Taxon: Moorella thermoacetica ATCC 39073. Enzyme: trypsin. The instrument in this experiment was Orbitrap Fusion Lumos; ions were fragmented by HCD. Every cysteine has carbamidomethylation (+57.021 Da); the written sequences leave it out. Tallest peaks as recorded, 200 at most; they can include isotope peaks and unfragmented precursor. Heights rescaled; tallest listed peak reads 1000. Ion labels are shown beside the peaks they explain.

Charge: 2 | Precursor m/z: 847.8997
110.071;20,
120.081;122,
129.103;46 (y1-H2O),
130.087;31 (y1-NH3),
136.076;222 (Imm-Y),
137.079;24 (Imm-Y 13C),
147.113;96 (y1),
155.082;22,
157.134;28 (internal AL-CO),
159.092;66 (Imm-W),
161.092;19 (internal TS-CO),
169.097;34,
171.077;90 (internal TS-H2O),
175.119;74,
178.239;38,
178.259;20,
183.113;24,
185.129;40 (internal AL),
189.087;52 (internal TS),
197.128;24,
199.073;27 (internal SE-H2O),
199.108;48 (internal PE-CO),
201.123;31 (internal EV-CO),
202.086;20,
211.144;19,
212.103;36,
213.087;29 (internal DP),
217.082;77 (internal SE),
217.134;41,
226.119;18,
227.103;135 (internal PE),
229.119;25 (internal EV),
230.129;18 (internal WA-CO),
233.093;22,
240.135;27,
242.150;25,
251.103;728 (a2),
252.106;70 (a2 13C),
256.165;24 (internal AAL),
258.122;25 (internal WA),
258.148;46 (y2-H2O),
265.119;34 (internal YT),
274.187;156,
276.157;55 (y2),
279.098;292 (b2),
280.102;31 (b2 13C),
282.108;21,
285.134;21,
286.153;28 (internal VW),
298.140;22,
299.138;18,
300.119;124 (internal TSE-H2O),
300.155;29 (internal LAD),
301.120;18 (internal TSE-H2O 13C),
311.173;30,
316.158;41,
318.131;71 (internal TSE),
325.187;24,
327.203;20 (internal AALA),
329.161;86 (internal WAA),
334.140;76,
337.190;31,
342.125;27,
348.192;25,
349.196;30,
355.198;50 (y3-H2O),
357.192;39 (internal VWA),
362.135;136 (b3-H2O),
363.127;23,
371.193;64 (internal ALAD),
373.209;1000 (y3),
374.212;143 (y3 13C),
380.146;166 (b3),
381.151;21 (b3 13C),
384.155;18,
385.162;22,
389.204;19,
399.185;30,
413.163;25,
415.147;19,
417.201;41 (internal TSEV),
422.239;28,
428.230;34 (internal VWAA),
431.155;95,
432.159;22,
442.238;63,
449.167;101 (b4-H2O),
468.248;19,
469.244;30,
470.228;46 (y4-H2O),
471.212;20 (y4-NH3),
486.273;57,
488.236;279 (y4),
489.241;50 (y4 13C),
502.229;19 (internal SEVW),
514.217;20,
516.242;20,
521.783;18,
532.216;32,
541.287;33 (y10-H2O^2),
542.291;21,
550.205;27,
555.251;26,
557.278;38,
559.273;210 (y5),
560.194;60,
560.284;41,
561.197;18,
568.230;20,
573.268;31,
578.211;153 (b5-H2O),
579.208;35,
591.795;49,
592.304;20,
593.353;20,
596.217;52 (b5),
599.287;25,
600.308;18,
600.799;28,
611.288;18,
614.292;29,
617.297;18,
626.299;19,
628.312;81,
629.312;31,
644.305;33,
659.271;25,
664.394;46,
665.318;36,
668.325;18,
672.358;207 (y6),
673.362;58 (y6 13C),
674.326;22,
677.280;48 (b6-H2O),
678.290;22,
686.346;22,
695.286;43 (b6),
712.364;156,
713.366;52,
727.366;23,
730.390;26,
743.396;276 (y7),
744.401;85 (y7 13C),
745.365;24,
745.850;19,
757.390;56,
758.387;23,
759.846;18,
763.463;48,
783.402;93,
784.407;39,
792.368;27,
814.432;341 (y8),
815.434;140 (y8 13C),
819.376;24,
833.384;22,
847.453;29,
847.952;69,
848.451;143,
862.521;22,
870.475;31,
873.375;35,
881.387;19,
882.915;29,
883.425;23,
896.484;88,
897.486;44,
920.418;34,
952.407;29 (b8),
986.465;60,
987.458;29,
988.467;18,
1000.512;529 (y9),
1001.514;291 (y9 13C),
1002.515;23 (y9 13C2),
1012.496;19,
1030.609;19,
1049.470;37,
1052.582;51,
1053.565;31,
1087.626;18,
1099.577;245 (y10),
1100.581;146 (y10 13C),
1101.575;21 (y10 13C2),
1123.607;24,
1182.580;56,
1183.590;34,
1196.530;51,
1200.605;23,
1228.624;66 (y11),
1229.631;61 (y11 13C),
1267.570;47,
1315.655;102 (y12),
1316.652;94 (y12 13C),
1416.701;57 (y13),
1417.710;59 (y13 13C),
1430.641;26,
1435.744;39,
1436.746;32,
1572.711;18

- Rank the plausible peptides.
  DYTSEVWAALADPEK
P(correct): 0.99
Alternative assignments: none in contention

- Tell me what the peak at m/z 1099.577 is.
  Identity of m/z 1099.577: y10 - the last 10 residues (VWAALADPEK), charge 1+.